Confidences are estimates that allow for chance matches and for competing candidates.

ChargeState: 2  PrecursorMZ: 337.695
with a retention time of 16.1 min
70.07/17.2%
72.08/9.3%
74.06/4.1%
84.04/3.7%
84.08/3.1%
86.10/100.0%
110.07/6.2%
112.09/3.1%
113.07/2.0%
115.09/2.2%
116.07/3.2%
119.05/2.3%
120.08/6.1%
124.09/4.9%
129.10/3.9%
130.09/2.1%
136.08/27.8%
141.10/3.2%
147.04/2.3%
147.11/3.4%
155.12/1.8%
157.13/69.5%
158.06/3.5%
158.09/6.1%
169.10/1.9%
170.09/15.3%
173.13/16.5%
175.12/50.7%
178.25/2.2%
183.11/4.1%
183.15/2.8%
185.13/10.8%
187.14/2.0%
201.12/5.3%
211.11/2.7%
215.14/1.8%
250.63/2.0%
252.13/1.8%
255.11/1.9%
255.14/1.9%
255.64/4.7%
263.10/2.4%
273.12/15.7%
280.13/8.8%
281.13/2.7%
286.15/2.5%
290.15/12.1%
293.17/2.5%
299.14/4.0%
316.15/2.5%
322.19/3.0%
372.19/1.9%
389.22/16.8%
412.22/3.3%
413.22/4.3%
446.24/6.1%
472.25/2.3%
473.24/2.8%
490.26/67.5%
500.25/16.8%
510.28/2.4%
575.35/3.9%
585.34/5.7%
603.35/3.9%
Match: AITQGGK [90%]
Modified residues: none | Elemental formula: C28H51N9O10 | Calculated monoisotopic mass: 673.3759 Da | Explained intensity: 50% | Bond coverage: 4 of 6 | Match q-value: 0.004
Fragment matches: 147.11 -> y1 +K | 389.22 -> y4 +QGG | 490.26 -> y5 +T | 603.35 -> y6 +I | 185.13 -> b2 +AI | 129.10 -> y1-H2O | 130.09 -> y1-NH3 | 372.19 -> y4-NH3 | 472.25 -> y5-H2O | 473.24 -> y5-NH3 | 585.34 -> y6-H2O | 293.17 -> y6-H2O++ | 157.13 -> a2 | 187.14 -> internal IT-CO | 215.14 -> internal IT | 74.06 -> Imm-T | 84.04 -> Imm-Q-NH3 | 84.08 -> Imm-K-NH3 | 86.10 -> Imm-L/I

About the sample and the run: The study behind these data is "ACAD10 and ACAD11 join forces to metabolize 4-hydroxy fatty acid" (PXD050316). Organism of origin: Homo sapiens. The study examines how ACAD10 and ACAD11 metabolize 4-hydroxy fatty acids and how ACAD10 is internally cleaved during maturation. This dataset contains proteomic analysis of HA-tagged ACAD10 pulled down from HepG2 cells, used to map the internal cleavage site of ACAD10 by searching with trypsin or GluC (semi-specific) digestion settings. Conditions of this sample: material: cell lysate affinity pull-down; extract: anti-HA pull-down. The digestion used trypsin. Fragmentation by HCD; spectra measured on Orbitrap Fusion Lumos.